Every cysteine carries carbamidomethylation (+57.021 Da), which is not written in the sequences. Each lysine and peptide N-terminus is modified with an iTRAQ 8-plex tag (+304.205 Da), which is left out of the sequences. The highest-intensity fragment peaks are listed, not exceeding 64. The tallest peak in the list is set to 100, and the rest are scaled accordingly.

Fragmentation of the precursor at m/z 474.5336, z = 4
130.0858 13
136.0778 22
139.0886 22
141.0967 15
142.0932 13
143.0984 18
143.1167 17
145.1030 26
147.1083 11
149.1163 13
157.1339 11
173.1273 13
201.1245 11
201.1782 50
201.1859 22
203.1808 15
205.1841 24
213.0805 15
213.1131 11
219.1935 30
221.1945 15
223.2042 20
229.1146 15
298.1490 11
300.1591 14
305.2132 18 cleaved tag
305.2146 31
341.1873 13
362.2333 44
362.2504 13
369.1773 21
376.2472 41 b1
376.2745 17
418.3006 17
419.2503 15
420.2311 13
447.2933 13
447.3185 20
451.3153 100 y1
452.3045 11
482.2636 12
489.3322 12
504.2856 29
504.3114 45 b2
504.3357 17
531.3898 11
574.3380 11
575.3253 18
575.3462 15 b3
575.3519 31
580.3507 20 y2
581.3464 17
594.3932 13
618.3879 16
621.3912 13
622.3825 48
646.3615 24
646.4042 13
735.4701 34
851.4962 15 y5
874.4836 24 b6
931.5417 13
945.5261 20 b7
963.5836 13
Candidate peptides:
#1 AQAALDAVSALEK (prob. 99%)
Modified residues: only the fixed ones | Chemical formula: C69[13C]14H143N21[15N]2O26 | Calculated monoisotopic mass: 1894.0985 Da | Precursor mass error: +3.6 ppm | Bonds covered: 8 of 12 | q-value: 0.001 | Source protein: Huntingtin interacting protein 1 related (HIP1R, A0ABI7YNX3) | Protein positions: 661-673 | Observed mass: 1894.105 Da | Stretches of unproven order: A4-D6, S9-L11

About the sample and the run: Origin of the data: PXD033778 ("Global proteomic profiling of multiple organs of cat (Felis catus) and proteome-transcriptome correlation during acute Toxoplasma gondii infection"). Source organism: Felis catus. Digestion: trypsin. Mass spectrometer used: TripleTOF 5600.